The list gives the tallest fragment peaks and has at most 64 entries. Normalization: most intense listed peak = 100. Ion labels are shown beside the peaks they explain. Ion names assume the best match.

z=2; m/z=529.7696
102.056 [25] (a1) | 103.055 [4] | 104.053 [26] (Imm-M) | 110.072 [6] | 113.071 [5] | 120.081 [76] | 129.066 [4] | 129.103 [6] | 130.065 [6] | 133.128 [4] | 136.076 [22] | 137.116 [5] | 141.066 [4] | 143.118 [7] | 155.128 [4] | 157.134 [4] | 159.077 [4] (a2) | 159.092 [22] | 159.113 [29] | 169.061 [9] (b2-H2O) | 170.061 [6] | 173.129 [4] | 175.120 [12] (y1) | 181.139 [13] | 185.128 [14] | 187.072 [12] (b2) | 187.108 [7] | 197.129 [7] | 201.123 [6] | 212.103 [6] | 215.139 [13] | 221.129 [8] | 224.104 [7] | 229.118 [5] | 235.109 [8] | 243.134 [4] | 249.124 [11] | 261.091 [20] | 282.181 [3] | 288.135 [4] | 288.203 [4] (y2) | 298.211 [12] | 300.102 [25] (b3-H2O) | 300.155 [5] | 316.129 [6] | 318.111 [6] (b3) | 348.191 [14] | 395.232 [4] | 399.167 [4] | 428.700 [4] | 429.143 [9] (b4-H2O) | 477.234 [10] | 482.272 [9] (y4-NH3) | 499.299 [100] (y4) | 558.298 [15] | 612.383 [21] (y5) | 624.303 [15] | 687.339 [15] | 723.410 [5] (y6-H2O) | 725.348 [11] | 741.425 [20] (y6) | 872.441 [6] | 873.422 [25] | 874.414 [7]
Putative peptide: EGMEIPNLR (prob. 99%)
PTMs: none
Chemical formula: C44H75N13O15S
Calculated mass: 1057.5226 Da
Mass error: +1.9 ppm
Matched intensity: 36%
Protein: Vacuolar protein sorting-associated protein 41 homolog (VPS41, P49754)
Residues: 732-740
Precursor neutral mass: 1057.525 Da

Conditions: The specimen is from Homo sapiens. Proteins were digested with trypsin. The spectra were recorded with HCD fragmentation.